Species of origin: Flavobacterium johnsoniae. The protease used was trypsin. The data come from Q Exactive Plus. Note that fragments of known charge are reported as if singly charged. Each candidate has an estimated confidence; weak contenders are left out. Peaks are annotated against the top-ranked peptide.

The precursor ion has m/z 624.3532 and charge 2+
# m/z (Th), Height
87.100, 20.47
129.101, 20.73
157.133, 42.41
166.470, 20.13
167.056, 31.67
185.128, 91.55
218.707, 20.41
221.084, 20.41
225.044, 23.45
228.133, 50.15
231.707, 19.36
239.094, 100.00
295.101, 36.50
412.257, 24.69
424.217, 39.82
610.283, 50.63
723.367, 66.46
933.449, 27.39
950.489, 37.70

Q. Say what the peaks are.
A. y4 at 424.22, y6 at 610.28, y7 at 723.37, y9 at 950.49, b2 at 185.13, b4 at 412.26, y1-H2O at 129.10, a2 at 157.13, internal LN at 228.13

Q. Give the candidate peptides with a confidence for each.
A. ALLNLLGEYGGK
Certainty: 99%
Not ruled out: none

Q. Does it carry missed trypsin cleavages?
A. No missed cleavages.

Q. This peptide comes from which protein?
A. RND transporter (BKM63_15865, A0A1J7CHW0), residues 266 to 277 (not unique: other genes encoding it, 1).

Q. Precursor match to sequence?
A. Calculated m/z: 624.3533; error: -0.2 ppm.